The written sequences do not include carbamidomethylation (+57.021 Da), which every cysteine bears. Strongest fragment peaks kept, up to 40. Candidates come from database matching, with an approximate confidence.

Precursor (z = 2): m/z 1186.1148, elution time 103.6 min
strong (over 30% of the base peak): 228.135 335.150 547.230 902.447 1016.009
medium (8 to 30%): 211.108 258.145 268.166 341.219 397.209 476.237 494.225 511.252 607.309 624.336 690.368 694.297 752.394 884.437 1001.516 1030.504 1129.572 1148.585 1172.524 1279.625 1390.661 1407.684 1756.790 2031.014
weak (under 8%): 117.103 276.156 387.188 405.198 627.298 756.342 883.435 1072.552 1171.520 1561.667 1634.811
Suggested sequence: VQIPGLENLQMFVPDTLAEEK
Match confidence: highly likely
Could also be: VQIPGELNLQMFVPDTLAEEK (less likely)
The peaks leave doubt about the order of one residue pair.
Cleavages seen: 12 of 20
Species: Homo sapiens
Measured neutral mass: 2370.215 Da
Order not shown by the fragments: V1-Q2, P4-E7, N8-L9, P14-D15, T16-L17, E20-K21
Explained peaks, taking the likeliest candidate: b2-NH3 211.108 | b2 228.135 | y2-H2O 258.145 | int(IPG) 268.166 | y2 276.156 | b3 341.219 | y3-H2O 387.188 | int(PGLE) 397.209 | y3 405.198 | y4 476.237 | int(PGLEN) 511.252 | int(PGLENL) 624.336 | int(PDTLAE) 627.298 | y6 690.368 | y8-H2O 884.437 | y8 902.447 | y9 1001.516 | y18²⁺ 1016.009 | y19²⁺ 1072.552 | y10 1148.585 | y11 1279.625 | y12-NH3 1390.661 | y12 1407.684 | y14 1634.811 | y18 2031.014

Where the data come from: Source species: Homo sapiens. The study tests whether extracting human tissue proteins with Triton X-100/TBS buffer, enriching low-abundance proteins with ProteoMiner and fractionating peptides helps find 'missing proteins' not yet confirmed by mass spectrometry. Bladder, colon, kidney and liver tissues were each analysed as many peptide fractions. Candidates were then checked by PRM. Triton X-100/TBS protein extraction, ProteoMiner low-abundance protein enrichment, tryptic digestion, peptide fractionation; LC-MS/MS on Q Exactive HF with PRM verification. Cleavage enzyme: trypsin. Fragmented using HCD.